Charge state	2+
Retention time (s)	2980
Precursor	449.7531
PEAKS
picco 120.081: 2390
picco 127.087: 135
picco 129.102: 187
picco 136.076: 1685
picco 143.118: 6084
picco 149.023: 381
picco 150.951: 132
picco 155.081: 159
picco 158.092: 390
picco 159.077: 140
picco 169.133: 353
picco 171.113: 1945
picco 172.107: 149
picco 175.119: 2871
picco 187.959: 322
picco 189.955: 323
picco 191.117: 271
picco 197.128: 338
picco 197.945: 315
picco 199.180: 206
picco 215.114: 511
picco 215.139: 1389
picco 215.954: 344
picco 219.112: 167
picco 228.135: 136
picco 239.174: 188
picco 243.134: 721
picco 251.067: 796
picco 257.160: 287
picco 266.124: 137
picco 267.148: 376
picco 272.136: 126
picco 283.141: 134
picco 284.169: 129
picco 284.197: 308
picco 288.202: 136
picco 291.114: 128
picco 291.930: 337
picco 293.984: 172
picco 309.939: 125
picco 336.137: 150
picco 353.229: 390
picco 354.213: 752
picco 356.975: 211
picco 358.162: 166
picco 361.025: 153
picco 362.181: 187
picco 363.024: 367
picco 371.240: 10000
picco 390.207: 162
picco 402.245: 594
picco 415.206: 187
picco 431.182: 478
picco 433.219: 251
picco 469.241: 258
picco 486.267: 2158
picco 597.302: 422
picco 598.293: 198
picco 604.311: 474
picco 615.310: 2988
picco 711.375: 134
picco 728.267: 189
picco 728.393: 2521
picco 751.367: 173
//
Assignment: GLLEDPVR (0.99)
Chemical formula: C39H67N11O13 | Error: -0.4 ppm | Explained intensity: 70% | Backbone bonds with an ion: 5 of 7 | Source protein: Acetyltransferase component of pyruvate dehydrogenase complex (pdhC, A0A918Q353) | Protein's organism: Echinicola pacifica | Measured neutral mass: 897.492 Da | Residues whose order the peaks leave open: G1-L2, P6-V7
Explained peaks: 175.119 y1, 371.240 y3, 486.267 y4, 615.310 y5, 728.393 y6, 171.113 b2, 284.197 b3, 158.092 y1-NH3, 257.160 y2-NH3, 353.229 y3-H2O, 354.213 y3-NH3, 469.241 y4-NH3, 597.302 y5-H2O, 143.118 a2, 169.133 internal-PV-CO, 197.128 internal-PV, 215.139 internal-LE-CO, 243.134 internal-LE, 358.162 internal-LED

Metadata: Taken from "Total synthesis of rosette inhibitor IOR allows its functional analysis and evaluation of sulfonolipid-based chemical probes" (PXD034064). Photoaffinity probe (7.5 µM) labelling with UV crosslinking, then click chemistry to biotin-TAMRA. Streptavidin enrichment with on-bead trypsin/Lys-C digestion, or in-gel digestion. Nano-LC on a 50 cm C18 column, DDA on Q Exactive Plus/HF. Digestion enzyme: trypsin.